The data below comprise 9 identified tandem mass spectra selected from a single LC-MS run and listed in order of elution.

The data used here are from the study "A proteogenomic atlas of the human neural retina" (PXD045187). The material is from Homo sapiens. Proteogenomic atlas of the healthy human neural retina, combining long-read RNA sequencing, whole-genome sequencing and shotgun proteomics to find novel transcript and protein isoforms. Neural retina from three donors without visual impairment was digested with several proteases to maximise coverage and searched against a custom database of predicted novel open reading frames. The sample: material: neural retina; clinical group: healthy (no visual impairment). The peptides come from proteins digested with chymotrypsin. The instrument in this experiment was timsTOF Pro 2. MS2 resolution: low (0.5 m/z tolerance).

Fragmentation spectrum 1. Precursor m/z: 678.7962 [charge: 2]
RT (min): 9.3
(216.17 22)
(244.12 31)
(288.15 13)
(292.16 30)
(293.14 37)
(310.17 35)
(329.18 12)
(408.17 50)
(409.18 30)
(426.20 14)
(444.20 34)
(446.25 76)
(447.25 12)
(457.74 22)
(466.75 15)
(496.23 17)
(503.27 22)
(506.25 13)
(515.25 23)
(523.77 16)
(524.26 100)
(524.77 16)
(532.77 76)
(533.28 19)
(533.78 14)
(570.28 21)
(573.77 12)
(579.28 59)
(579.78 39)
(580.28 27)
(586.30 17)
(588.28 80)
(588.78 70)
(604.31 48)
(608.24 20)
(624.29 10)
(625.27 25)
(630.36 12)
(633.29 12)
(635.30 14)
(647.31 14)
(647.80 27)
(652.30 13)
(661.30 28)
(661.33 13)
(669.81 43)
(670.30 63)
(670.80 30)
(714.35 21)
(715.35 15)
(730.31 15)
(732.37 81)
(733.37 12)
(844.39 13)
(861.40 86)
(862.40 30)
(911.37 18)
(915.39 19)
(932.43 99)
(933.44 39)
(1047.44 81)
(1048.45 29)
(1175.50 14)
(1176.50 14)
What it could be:
* SKTEGTQEADQY | almost certain
Modifications: none; Monoisotopic mass: 1355.5841 Da; Taxon: Homo sapiens; Measured neutral mass: 1355.578 Da; Stretches of unproven order: T3-E4
Assigned peaks:
(216.17 22) b(2)
(244.12 31) ?
(288.15 13) ?
(292.16 30) y(2)-18
(293.14 37) ?
(310.17 35) y(2)
(329.18 12) ?
(408.17 50) y(3)-17
(409.18 30) ?
(426.20 14) ?
(444.20 34) ?
(446.25 76) b(4)
(447.25 12) b(4) isotope
(457.74 22) ?
(466.75 15) b(9)^2+
(496.23 17) y(4)
(503.27 22) b(5)
(506.25 13) ?
(515.25 23) ?
(523.77 16) ?
(524.26 100) b(10)^2+
(524.77 16) ?
(532.77 76) ?
(533.28 19) ?
(533.78 14) ?
(570.28 21) ?
(573.77 12) ?
(579.28 59) ?
(579.78 39) ?
(580.28 27) ?
(586.30 17) b(6)-18
(588.28 80) b(11)^2+
(588.78 70) ?
(604.31 48) b(6)
(608.24 20) y(5)-17
(624.29 10) ?
(625.27 25) y(5)
(630.36 12) ?
(633.29 12) ?
(635.30 14) y(11)^2+
(647.31 14) ?
(647.80 27) ?
(652.30 13) ?
(661.30 28) ?
(661.33 13) ?
(669.81 43) precursor-18^2+
(670.30 63) ?
(670.80 30) ?
(714.35 21) b(7)-18
(715.35 15) ?
(730.31 15) ?
(732.37 81) b(7)
(733.37 12) b(7) isotope
(844.39 13) b(8)-17
(861.40 86) b(8)
(862.40 30) b(8) isotope
(911.37 18) y(8)
(915.39 19) b(9)-17
(932.43 99) b(9)
(933.44 39) b(9) isotope
(1047.44 81) b(10)
(1048.45 29) b(10) isotope
(1175.50 14) b(11)
(1176.50 14) ?

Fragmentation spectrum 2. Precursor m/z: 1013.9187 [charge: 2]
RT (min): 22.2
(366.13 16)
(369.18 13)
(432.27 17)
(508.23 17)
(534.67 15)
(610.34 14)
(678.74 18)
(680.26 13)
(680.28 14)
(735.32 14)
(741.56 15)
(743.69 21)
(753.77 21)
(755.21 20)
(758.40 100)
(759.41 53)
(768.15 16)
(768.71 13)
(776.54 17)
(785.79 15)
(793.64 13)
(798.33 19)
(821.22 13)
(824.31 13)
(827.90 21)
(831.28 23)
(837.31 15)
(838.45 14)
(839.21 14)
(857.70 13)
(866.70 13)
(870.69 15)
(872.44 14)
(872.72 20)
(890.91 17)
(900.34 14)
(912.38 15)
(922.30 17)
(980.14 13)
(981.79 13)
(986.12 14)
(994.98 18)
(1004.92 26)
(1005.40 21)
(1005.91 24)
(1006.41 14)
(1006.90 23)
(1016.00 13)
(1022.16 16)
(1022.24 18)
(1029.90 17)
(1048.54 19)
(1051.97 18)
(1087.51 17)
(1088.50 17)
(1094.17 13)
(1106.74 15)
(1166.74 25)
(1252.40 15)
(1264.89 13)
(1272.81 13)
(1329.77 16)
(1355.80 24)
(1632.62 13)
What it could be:
* SFGSEDGSGDSENPGTARAW | highly likely
Modifications: none; Monoisotopic mass: 2025.8300 Da; Taxon: Homo sapiens; Measured neutral mass: 2025.823 Da; Stretches of unproven order: S1-E5, D6-G7, S8-G9, S11-E12, P14-A17, R18-W20
Assigned peaks:
(366.13 16) ?
(369.18 13) ?
(432.27 17) y(3)
(508.23 17) b(5)
(534.67 15) ?
(610.34 14) ?
(678.74 18) ?
(680.26 13) ?
(680.28 14) b(7)
(735.32 14) ?
(741.56 15) ?
(743.69 21) ?
(753.77 21) ?
(755.21 20) ?
(758.40 100) y(7)
(759.41 53) y(7) isotope
(768.15 16) ?
(768.71 13) ?
(776.54 17) ?
(785.79 15) ?
(793.64 13) ?
(798.33 19) ?
(821.22 13) ?
(824.31 13) b(9)
(827.90 21) ?
(831.28 23) ?
(837.31 15) ?
(838.45 14) ?
(839.21 14) ?
(857.70 13) ?
(866.70 13) ?
(870.69 15) ?
(872.44 14) y(8)
(872.72 20) ?
(890.91 17) ?
(900.34 14) ?
(912.38 15) ?
(922.30 17) ?
(980.14 13) ?
(981.79 13) ?
(986.12 14) ?
(994.98 18) ?
(1004.92 26) precursor-18^2+
(1005.40 21) ?
(1005.91 24) ?
(1006.41 14) ?
(1006.90 23) ?
(1016.00 13) ?
(1022.16 16) ?
(1022.24 18) ?
(1029.90 17) ?
(1048.54 19) ?
(1051.97 18) ?
(1087.51 17) ?
(1088.50 17) y(10)
(1094.17 13) ?
(1106.74 15) ?
(1166.74 25) ?
(1252.40 15) b(13)-17
(1264.89 13) ?
(1272.81 13) ?
(1329.77 16) ?
(1355.80 24) ?
(1632.62 13) ?

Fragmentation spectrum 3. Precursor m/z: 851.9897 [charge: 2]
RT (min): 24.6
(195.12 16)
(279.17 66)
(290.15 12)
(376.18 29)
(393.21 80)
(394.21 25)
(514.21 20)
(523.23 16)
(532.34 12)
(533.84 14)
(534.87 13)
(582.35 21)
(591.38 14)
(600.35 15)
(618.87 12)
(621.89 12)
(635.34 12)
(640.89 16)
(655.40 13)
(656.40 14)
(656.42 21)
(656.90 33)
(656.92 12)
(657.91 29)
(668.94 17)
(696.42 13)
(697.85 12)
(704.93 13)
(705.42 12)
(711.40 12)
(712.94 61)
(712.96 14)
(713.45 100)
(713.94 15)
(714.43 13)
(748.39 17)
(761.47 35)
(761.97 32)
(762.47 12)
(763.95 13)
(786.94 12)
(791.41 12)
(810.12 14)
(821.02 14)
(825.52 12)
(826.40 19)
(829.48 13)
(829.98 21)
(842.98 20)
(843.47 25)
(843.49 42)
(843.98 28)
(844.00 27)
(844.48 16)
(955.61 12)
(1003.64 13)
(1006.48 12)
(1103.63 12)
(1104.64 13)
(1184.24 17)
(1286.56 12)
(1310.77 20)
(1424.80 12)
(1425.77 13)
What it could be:
* IASQTVKKVIEINPY | highly likely
Modifications: none; Monoisotopic mass: 1701.9665 Da; Taxon: Homo sapiens; Measured neutral mass: 1701.965 Da; Stretches of unproven order: I1-V6, K7-V9, E11-I12
Assigned peaks:
(195.12 16) ?
(279.17 66) y(2)
(290.15 12) ?
(376.18 29) y(3)-17
(393.21 80) y(3)
(394.21 25) y(3) isotope
(514.21 20) ?
(523.23 16) ?
(532.34 12) ?
(533.84 14) ?
(534.87 13) ?
(582.35 21) b(6)-18
(591.38 14) ?
(600.35 15) b(6)
(618.87 12) ?
(621.89 12) ?
(635.34 12) y(5)
(640.89 16) ?
(655.40 13) ?
(656.40 14) ?
(656.42 21) ?
(656.90 33) ?
(656.92 12) ?
(657.91 29) ?
(668.94 17) ?
(696.42 13) ?
(697.85 12) ?
(704.93 13) ?
(705.42 12) ?
(711.40 12) b(7)-17
(712.94 61) b(13)^2+
(712.96 14) ?
(713.45 100) ?
(713.94 15) ?
(714.43 13) ?
(748.39 17) y(6)
(761.47 35) b(14)^2+
(761.97 32) ?
(762.47 12) ?
(763.95 13) ?
(786.94 12) ?
(791.41 12) ?
(810.12 14) ?
(821.02 14) ?
(825.52 12) ?
(826.40 19) ?
(829.48 13) y(7)-18
(829.98 21) ?
(842.98 20) precursor-18^2+
(843.47 25) ?
(843.49 42) ?
(843.98 28) ?
(844.00 27) ?
(844.48 16) ?
(955.61 12) b(9)
(1003.64 13) ?
(1006.48 12) ?
(1103.63 12) y(9)
(1104.64 13) ?
(1184.24 17) ?
(1286.56 12) ?
(1310.77 20) b(12)
(1424.80 12) b(13)
(1425.77 13) ?

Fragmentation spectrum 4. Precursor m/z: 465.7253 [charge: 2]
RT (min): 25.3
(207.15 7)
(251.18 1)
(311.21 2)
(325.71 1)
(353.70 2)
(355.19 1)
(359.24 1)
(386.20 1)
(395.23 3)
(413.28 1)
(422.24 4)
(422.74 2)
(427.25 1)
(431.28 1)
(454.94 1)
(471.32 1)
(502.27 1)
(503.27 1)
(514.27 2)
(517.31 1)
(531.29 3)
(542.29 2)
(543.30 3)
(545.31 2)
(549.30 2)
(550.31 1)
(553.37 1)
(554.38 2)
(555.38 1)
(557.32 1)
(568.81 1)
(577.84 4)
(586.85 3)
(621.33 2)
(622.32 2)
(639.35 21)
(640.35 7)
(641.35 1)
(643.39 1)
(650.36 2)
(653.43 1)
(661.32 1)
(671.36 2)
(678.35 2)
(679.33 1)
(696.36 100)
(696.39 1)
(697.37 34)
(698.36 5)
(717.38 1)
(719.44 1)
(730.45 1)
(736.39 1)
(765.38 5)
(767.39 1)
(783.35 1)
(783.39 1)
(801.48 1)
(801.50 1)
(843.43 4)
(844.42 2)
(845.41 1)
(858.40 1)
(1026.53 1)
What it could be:
* SFGPRYGF | almost certain
Modifications: none; Monoisotopic mass: 929.4396 Da; Taxon: Homo sapiens; Measured neutral mass: 929.436 Da; Stretches of unproven order: P4-R5, Y6-G7
Assigned peaks:
(207.15 7) a(2)
(251.18 1) ?
(311.21 2) ?
(325.71 1) ?
(353.70 2) ?
(355.19 1) ?
(359.24 1) ?
(386.20 1) ?
(395.23 3) ?
(413.28 1) ?
(422.24 4) y(7)^2+
(422.74 2) ?
(427.25 1) ?
(431.28 1) ?
(454.94 1) ?
(471.32 1) ?
(502.27 1) ?
(503.27 1) ?
(514.27 2) ?
(517.31 1) ?
(531.29 3) ?
(542.29 2) ?
(543.30 3) ?
(545.31 2) b(5)
(549.30 2) ?
(550.31 1) ?
(553.37 1) ?
(554.38 2) ?
(555.38 1) ?
(557.32 1) ?
(568.81 1) ?
(577.84 4) ?
(586.85 3) ?
(621.33 2) ?
(622.32 2) ?
(639.35 21) y(5)
(640.35 7) y(5) isotope
(641.35 1) ?
(643.39 1) ?
(650.36 2) ?
(653.43 1) ?
(661.32 1) ?
(671.36 2) ?
(678.35 2) ?
(679.33 1) ?
(696.36 100) y(6)
(696.39 1) ?
(697.37 34) ?
(698.36 5) ?
(717.38 1) ?
(719.44 1) ?
(730.45 1) ?
(736.39 1) ?
(765.38 5) b(7)
(767.39 1) ?
(783.35 1) ?
(783.39 1) ?
(801.48 1) ?
(801.50 1) ?
(843.43 4) y(7)
(844.42 2) y(7) isotope
(845.41 1) ?
(858.40 1) ?
(1026.53 1) ?

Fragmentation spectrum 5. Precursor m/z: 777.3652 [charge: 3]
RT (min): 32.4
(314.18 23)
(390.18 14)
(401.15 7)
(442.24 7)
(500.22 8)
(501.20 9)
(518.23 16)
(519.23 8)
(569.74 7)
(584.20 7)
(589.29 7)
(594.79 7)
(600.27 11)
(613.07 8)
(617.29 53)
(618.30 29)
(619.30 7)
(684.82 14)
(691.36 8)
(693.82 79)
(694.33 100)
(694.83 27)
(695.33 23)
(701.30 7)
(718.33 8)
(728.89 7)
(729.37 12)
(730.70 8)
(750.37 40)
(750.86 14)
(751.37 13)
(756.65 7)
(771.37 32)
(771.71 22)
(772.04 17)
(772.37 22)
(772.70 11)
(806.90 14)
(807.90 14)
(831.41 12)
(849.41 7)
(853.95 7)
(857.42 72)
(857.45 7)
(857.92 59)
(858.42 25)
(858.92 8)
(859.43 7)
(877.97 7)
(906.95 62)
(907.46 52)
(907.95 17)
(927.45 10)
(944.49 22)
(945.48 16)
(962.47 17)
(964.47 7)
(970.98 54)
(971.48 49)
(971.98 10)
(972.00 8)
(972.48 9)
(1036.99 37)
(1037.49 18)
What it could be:
* GSNMQVTLIPTHDSEVMREW | highly likely
Modifications: none; Monoisotopic mass: 2329.0831 Da; Taxon: Homo sapiens; Measured neutral mass: 2329.074 Da; Stretches of unproven order: G1-N3, P10-T11, H12-S14, E15-W20
Assigned peaks:
(314.18 23) ?
(390.18 14) b(4)
(401.15 7) ?
(442.24 7) ?
(500.22 8) b(5)-18
(501.20 9) b(5)-17
(518.23 16) b(5)
(519.23 8) ?
(569.74 7) ?
(584.20 7) ?
(589.29 7) a(6)
(594.79 7) y(9)^2+
(600.27 11) b(6)-17
(613.07 8) ?
(617.29 53) b(6)
(618.30 29) ?
(619.30 7) ?
(684.82 14) ?
(691.36 8) ?
(693.82 79) y(11)^2+
(694.33 100) ?
(694.83 27) ?
(695.33 23) ?
(701.30 7) b(7)-17
(718.33 8) b(7)
(728.89 7) ?
(729.37 12) ?
(730.70 8) ?
(750.37 40) y(12)^2+
(750.86 14) ?
(751.37 13) ?
(756.65 7) ?
(771.37 32) precursor-18^3+
(771.71 22) ?
(772.04 17) ?
(772.37 22) ?
(772.70 11) ?
(806.90 14) y(13)^2+
(807.90 14) ?
(831.41 12) b(8)
(849.41 7) y(6)
(853.95 7) ?
(857.42 72) y(14)^2+
(857.45 7) ?
(857.92 59) ?
(858.42 25) ?
(858.92 8) ?
(859.43 7) ?
(877.97 7) ?
(906.95 62) y(15)^2+
(907.46 52) ?
(907.95 17) ?
(927.45 10) b(9)-17
(944.49 22) b(9)
(945.48 16) b(9) isotope
(962.47 17) ?
(964.47 7) ?
(970.98 54) y(16)^2+
(971.48 49) ?
(971.98 10) ?
(972.00 8) ?
(972.48 9) ?
(1036.99 37) y(17)^2+
(1037.49 18) ?

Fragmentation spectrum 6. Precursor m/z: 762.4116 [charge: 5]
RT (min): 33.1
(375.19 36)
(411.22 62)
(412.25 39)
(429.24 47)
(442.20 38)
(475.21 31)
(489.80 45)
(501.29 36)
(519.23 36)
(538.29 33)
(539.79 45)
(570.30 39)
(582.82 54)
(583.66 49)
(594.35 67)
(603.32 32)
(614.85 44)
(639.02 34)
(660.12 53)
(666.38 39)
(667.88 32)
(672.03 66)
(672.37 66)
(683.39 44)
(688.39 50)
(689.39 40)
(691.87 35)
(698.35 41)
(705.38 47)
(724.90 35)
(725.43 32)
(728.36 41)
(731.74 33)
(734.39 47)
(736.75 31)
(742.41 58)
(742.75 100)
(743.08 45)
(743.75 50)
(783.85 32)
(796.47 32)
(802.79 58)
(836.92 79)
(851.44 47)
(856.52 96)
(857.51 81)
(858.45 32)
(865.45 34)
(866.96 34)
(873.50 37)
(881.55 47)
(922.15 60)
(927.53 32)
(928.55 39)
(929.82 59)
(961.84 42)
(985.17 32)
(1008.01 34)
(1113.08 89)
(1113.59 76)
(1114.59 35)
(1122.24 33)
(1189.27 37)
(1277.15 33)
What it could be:
* VKDVRWPTETDVSSAKNVVLPTETEVAPAKDVTLL | highly likely
Modifications: none; Monoisotopic mass: 3807.0306 Da; Taxon: Homo sapiens; Measured neutral mass: 3807.022 Da; Stretches of unproven order: V1-V4, R5-P7, T8-L20, P21-V26, P28-A29, K30-L35
Assigned peaks:
(375.19 36) ?
(411.22 62) ?
(412.25 39) ?
(429.24 47) ?
(442.20 38) b(4)
(475.21 31) ?
(489.80 45) ?
(501.29 36) ?
(519.23 36) ?
(538.29 33) ?
(539.79 45) ?
(570.30 39) ?
(582.82 54) ?
(583.66 49) ?
(594.35 67) ?
(603.32 32) ?
(614.85 44) ?
(639.02 34) ?
(660.12 53) ?
(666.38 39) ?
(667.88 32) ?
(672.03 66) ?
(672.37 66) ?
(683.39 44) ?
(688.39 50) y(6)
(689.39 40) ?
(691.87 35) ?
(698.35 41) ?
(705.38 47) ?
(724.90 35) ?
(725.43 32) ?
(728.36 41) ?
(731.74 33) ?
(734.39 47) ?
(736.75 31) ?
(742.41 58) ?
(742.75 100) ?
(743.08 45) ?
(743.75 50) ?
(783.85 32) ?
(796.47 32) ?
(802.79 58) ?
(836.92 79) ?
(851.44 47) ?
(856.52 96) y(8)
(857.51 81) ?
(858.45 32) ?
(865.45 34) ?
(866.96 34) ?
(873.50 37) ?
(881.55 47) b(7)
(922.15 60) ?
(927.53 32) y(9)
(928.55 39) ?
(929.82 59) ?
(961.84 42) ?
(985.17 32) ?
(1008.01 34) ?
(1113.08 89) b(20)^2+
(1113.59 76) ?
(1114.59 35) ?
(1122.24 33) ?
(1189.27 37) ?
(1277.15 33) ?

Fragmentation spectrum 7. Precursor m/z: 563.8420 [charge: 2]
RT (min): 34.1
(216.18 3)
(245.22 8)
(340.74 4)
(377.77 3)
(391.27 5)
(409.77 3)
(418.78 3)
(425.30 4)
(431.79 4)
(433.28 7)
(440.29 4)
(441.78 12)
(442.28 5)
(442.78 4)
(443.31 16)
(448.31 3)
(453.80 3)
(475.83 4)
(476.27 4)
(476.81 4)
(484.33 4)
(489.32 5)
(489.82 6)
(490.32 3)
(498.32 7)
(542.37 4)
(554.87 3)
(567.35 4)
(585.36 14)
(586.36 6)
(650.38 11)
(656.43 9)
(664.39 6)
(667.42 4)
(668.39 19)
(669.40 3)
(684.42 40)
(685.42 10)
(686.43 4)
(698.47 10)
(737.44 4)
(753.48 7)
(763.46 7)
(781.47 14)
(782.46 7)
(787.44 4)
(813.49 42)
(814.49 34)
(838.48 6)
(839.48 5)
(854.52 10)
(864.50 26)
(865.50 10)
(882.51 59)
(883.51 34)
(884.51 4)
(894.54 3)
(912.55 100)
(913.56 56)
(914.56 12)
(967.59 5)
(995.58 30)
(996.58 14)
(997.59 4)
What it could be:
* TLVDRVPTLL | almost certain
Modifications: none; Monoisotopic mass: 1125.6758 Da; Taxon: Homo sapiens; Measured neutral mass: 1125.669 Da; Stretches of unproven order: T1-L2
Assigned peaks:
(216.18 3) ?
(245.22 8) y(2)
(340.74 4) ?
(377.77 3) ?
(391.27 5) ?
(409.77 3) ?
(418.78 3) ?
(425.30 4) y(4)-18
(431.79 4) ?
(433.28 7) ?
(440.29 4) ?
(441.78 12) b(8)^2+
(442.28 5) ?
(442.78 4) ?
(443.31 16) y(4)
(448.31 3) ?
(453.80 3) ?
(475.83 4) ?
(476.27 4) ?
(476.81 4) ?
(484.33 4) ?
(489.32 5) ?
(489.82 6) ?
(490.32 3) ?
(498.32 7) ?
(542.37 4) y(5)
(554.87 3) precursor-18^2+
(567.35 4) b(5)-18
(585.36 14) b(5)
(586.36 6) b(5) isotope
(650.38 11) ?
(656.43 9) a(6)
(664.39 6) ?
(667.42 4) b(6)-17
(668.39 19) ?
(669.40 3) ?
(684.42 40) b(6)
(685.42 10) b(6) isotope
(686.43 4) ?
(698.47 10) y(6)
(737.44 4) ?
(753.48 7) a(7)
(763.46 7) b(7)-18
(781.47 14) b(7)
(782.46 7) b(7) isotope
(787.44 4) ?
(813.49 42) y(7)
(814.49 34) ?
(838.48 6) ?
(839.48 5) ?
(854.52 10) a(8)
(864.50 26) b(8)-18
(865.50 10) ?
(882.51 59) b(8)
(883.51 34) b(8) isotope
(884.51 4) ?
(894.54 3) y(8)-18
(912.55 100) y(8)
(913.56 56) y(8) isotope
(914.56 12) ?
(967.59 5) a(9)
(995.58 30) b(9)
(996.58 14) b(9) isotope
(997.59 4) ?

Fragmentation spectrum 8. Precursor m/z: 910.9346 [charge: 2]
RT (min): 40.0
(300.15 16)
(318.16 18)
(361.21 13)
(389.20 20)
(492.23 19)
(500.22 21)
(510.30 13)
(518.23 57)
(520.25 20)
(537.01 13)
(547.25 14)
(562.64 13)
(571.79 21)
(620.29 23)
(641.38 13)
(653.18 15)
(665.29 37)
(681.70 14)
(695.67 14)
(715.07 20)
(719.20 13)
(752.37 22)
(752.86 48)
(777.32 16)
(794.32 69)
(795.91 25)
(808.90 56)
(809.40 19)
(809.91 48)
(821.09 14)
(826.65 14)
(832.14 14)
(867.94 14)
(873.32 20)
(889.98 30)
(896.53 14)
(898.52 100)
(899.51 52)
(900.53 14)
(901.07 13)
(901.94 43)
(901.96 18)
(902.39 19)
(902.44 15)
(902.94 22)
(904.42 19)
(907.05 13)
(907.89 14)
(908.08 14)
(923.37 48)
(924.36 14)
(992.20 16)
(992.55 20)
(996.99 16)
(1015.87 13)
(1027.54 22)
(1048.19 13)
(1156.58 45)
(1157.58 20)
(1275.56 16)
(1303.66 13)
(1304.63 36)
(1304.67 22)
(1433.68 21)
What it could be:
* STEAEFEEPRVIDLW | almost certain
Modifications: none; Monoisotopic mass: 1819.8628 Da; Taxon: Homo sapiens; Measured neutral mass: 1819.855 Da; Stretches of unproven order: S1-A4, P9-V11, I12-L14
Assigned peaks:
(300.15 16) b(3)-18 or y(2)-18
(318.16 18) b(3) or y(2)
(361.21 13) a(4)
(389.20 20) b(4)
(492.23 19) ?
(500.22 21) b(5)-18
(510.30 13) ?
(518.23 57) b(5)
(520.25 20) ?
(537.01 13) ?
(547.25 14) ?
(562.64 13) ?
(571.79 21) ?
(620.29 23) ?
(641.38 13) ?
(653.18 15) ?
(665.29 37) b(6)
(681.70 14) ?
(695.67 14) ?
(715.07 20) ?
(719.20 13) ?
(752.37 22) y(12)^2+ or b(13)^2+
(752.86 48) ?
(777.32 16) ?
(794.32 69) b(7)
(795.91 25) ?
(808.90 56) b(14)^2+
(809.40 19) ?
(809.91 48) ?
(821.09 14) ?
(826.65 14) ?
(832.14 14) ?
(867.94 14) ?
(873.32 20) ?
(889.98 30) ?
(896.53 14) ?
(898.52 100) y(7)
(899.51 52) y(7) isotope
(900.53 14) ?
(901.07 13) ?
(901.94 43) precursor-18^2+
(901.96 18) ?
(902.39 19) ?
(902.44 15) ?
(902.94 22) ?
(904.42 19) ?
(907.05 13) ?
(907.89 14) ?
(908.08 14) ?
(923.37 48) b(8)
(924.36 14) b(8) isotope
(992.20 16) ?
(992.55 20) ?
(996.99 16) ?
(1015.87 13) ?
(1027.54 22) y(8)
(1048.19 13) ?
(1156.58 45) y(9)
(1157.58 20) y(9) isotope
(1275.56 16) b(11)
(1303.66 13) y(10)
(1304.63 36) ?
(1304.67 22) ?
(1433.68 21) ?

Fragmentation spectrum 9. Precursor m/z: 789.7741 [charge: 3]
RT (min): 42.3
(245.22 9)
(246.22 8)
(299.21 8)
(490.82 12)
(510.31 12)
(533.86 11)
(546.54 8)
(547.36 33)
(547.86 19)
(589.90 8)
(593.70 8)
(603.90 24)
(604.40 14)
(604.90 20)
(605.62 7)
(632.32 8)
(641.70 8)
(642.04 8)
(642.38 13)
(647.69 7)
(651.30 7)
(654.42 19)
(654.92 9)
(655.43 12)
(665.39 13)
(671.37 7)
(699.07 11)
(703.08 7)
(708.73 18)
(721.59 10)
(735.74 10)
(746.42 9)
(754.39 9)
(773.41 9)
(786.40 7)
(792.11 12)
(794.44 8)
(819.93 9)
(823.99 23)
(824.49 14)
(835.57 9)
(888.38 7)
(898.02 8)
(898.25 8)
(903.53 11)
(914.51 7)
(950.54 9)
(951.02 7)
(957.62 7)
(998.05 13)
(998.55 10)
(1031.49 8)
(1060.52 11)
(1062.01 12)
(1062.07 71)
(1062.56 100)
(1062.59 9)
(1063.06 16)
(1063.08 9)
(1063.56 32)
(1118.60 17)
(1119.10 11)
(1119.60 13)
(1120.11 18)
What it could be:
* KEKVVPLADIITPNQFEAELL | almost certain
Modifications: none; Monoisotopic mass: 2366.3097 Da; Taxon: Homo sapiens; Measured neutral mass: 2366.300 Da; Stretches of unproven order: E2-L7, A8-D9, N14-Q15, F16-E17
Assigned peaks:
(245.22 9) y(2)
(246.22 8) ?
(299.21 8) ?
(490.82 12) b(9)^2+
(510.31 12) ?
(533.86 11) ?
(546.54 8) ?
(547.36 33) b(10)^2+
(547.86 19) ?
(589.90 8) ?
(593.70 8) ?
(603.90 24) b(11)^2+
(604.40 14) ?
(604.90 20) ?
(605.62 7) ?
(632.32 8) ?
(641.70 8) ?
(642.04 8) b(17)^3+
(642.38 13) ?
(647.69 7) ?
(651.30 7) ?
(654.42 19) b(12)^2+
(654.92 9) ?
(655.43 12) ?
(665.39 13) ?
(671.37 7) ?
(699.07 11) ?
(703.08 7) b(13)^2+
(708.73 18) b(19)^3+
(721.59 10) y(6)
(735.74 10) ?
(746.42 9) b(20)^3+
(754.39 9) ?
(773.41 9) ?
(786.40 7) ?
(792.11 12) ?
(794.44 8) b(7)
(819.93 9) ?
(823.99 23) b(15)^2+
(824.49 14) ?
(835.57 9) ?
(888.38 7) ?
(898.02 8) ?
(898.25 8) ?
(903.53 11) ?
(914.51 7) ?
(950.54 9) ?
(951.02 7) ?
(957.62 7) ?
(998.05 13) b(18)^2+
(998.55 10) ?
(1031.49 8) ?
(1060.52 11) y(9)
(1062.01 12) ?
(1062.07 71) ?
(1062.56 100) b(19)^2+
(1062.59 9) ?
(1063.06 16) ?
(1063.08 9) ?
(1063.56 32) ?
(1118.60 17) b(20)^2+
(1119.10 11) ?
(1119.60 13) ?
(1120.11 18) y(20)^2+